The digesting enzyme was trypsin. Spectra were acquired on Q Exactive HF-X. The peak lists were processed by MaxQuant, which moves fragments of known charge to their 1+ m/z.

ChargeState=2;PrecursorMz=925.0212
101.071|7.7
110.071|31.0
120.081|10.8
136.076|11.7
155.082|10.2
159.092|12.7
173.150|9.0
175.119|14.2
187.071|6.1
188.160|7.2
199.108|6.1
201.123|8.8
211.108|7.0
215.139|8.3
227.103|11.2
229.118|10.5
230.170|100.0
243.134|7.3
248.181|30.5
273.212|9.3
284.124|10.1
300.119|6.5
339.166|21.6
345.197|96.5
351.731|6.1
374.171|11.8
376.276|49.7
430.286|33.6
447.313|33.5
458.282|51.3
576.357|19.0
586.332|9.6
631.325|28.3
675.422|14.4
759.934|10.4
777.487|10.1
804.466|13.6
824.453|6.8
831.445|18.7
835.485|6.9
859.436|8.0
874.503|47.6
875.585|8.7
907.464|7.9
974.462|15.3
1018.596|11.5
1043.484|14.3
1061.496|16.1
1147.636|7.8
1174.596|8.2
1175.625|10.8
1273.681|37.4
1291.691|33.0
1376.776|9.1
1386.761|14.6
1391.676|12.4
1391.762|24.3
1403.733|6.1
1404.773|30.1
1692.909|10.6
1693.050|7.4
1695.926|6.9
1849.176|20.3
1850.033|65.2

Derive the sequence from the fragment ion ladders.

For the precursor at m/z 925.0212 in charge state 2+, the neutral mass is 1848.028 Da.

From the C-terminus, the y series, with water plus one proton (19.018) as its origin:
y1 376.276: +357.258 = K(+229.16)
y2 447.313: +71.037 = A
y3 576.357: +129.044 = E
y4 675.422: +99.065 = V
y5 804.466: +129.044 = E
y7 1018.596: +214.130 = tentatively L/I + T, order unknown
y8 1147.636: +129.040 = E
y10 1391.762: +244.126 = tentatively F + P, or L/I + M, order unknown
From the final y ion to the whole peptide (MH+): 457.27 = tentatively D + L/I, or E + V, or M + P, after taking off the terminal +229.16, order unknown

b series | from N-terminus | start H+ (1.007):
b1 345.197: +344.190 = D with the terminal +229.16
b2 458.282: +113.085 = L/I
b ion 831.445: +373.163 = an open gap
b ion 1273.681: +442.236 = an open gap
How far from the last b ion to MH+ minus water? 557.34 = an open gap

Combined: [+229.1629]-DL{244.126}E{214.130}EVEAK[+229.1629]. These steps give only the mass of each gap. Mass does not tell L from I, so L stands for either.

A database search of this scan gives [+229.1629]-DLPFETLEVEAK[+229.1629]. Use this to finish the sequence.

Gap 244.126 -> PF (244.121)
Gap 214.130 -> TL (214.132)
The whole peptide comes to 1848.029 Da, against 1848.028 measured.

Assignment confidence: 0.99
Fragment ions:
376.276 y1
447.313 y2
576.357 y3
675.422 y4
804.466 y5
1018.596 y7
1147.636 y8
1391.762 y10
345.197 b1
458.282 b2
831.445 b5
1273.681 b9
430.286 a2
374.171 internal-PFE
120.081 imm F
230.170 intact tag